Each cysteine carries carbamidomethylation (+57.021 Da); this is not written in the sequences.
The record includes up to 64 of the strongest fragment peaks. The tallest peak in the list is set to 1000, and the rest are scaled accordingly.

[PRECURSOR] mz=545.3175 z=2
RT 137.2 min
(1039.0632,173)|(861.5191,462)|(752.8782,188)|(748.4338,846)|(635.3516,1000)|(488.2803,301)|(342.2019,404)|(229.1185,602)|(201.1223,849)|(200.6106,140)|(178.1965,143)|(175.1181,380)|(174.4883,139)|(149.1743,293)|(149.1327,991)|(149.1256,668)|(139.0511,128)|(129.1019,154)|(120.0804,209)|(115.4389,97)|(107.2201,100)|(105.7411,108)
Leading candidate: DLLLFLAER
How sure: 0.99
Mods: none; Intensity explained: 60%; Cleavages seen: 5 of 8; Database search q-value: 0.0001; From protein: Coiled-coil domain-containing protein 22 (CCDC22, O60826); Position in protein: 99-107; Organism: Homo sapiens
Marked peaks:
120.0804: imm(F)
175.1181: y1
201.1223: a2
229.1185: b2
342.2019: b3
488.2803: y4
635.3516: y5
748.4338: y6
861.5191: y7

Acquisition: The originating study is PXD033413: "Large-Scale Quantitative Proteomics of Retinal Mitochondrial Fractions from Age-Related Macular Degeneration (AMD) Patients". The biological material was derived from Homo sapiens. Peptides were generated by digestion with trypsin. Tandem mass spectra were obtained on Orbitrap Fusion Lumos.